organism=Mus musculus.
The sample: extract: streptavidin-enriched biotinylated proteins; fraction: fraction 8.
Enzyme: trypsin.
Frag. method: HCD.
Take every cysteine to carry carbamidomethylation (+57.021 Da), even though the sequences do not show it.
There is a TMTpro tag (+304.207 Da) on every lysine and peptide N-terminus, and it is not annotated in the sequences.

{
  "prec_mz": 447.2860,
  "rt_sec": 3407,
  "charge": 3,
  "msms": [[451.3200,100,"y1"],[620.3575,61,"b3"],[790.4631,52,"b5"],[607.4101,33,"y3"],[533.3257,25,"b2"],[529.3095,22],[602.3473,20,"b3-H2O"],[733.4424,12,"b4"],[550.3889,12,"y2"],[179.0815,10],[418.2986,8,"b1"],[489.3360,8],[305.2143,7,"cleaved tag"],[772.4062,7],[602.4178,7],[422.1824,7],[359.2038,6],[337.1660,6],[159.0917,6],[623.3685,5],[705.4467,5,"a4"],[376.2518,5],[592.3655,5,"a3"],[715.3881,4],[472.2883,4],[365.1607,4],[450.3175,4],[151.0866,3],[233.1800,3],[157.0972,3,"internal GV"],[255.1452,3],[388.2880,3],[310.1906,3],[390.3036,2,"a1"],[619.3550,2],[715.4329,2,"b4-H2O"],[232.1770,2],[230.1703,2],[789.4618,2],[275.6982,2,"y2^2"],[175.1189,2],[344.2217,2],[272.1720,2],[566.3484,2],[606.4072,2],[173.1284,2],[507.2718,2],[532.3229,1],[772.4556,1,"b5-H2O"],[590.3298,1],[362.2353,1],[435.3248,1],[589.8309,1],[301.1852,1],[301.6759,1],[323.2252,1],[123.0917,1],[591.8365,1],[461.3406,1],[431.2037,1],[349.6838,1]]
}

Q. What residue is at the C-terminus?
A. Lysine, K.

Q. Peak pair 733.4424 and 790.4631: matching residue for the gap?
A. Delta = 57.0207; match: glycine (G) (residue mass 57.0215).

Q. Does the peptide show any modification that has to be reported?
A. None to report.

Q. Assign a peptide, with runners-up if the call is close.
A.
- LDSLGVK | 95%

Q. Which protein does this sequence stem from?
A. Sacsin (Sacs, Q9JLC8), residues 4138 to 4144.

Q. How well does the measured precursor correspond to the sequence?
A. The expected m/z is 447.2862, making the error -0.5 ppm.